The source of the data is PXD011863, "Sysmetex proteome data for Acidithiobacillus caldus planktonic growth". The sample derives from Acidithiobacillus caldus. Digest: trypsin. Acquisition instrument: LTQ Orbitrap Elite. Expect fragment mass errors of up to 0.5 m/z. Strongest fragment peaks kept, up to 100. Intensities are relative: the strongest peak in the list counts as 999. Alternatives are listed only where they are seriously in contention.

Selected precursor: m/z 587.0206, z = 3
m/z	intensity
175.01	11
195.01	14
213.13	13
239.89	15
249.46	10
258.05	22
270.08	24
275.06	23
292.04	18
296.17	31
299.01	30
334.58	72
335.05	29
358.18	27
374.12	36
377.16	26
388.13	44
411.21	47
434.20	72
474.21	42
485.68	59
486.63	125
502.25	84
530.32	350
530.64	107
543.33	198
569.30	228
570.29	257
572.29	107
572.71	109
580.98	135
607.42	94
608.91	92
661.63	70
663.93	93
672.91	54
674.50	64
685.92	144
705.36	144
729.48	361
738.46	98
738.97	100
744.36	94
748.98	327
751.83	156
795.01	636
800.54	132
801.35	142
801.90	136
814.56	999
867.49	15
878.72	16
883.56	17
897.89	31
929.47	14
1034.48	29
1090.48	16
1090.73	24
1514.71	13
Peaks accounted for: 411.21 b8(2+), 502.25 y5, 569.30 y11(2+), 580.98 precursor-18(3+), 685.92 b13(2+), 729.48 b14(2+), 748.98 b15-18(2+), 795.01 y15(2+), 814.56 b16(2+)
ID: AVPLLQAQLVHSISGII - 0.90
Modifications: none | Molecular formula: C81H139N21O22 | Explained intensity: 46% | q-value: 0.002 | Protein: Conjugal transfer protein TraT (BAE27_11860, A0A1E7YWM8) | Location: 232-248 | Stretches of unproven order: A1-V2, P3-Q6, A7-Q8, L9-S12, G15-I16